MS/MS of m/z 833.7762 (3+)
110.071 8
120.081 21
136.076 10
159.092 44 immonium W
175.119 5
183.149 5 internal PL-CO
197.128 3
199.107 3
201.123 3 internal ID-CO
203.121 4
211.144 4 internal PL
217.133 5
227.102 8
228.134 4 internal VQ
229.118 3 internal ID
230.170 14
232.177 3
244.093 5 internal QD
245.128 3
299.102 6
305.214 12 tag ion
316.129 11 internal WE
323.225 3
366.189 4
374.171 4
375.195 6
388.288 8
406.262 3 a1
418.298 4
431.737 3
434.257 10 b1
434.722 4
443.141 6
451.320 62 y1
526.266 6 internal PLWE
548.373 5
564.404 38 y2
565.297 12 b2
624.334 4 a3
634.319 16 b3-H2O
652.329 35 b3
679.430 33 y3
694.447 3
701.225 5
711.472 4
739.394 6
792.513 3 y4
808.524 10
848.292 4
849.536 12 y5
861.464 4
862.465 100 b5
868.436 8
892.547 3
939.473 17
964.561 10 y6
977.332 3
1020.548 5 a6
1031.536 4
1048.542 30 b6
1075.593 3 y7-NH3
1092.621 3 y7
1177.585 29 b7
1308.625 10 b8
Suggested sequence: [TMTpro]-EMSPLWEMVQDGIDLK[TMTpro]
ID confidence: 99%
Alternative assignments: none
Molecular formula: C99[13C]14H181N21[15N]4O33S2 | Cleavages seen: 14 of 15 | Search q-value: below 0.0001 | Order not shown by the fragments: P4-L5

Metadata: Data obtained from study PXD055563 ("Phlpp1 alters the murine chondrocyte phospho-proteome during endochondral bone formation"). Organism(s): Mus musculus. The proteins underwent trypsin digestion. Spectrometer: Orbitrap Fusion Lumos.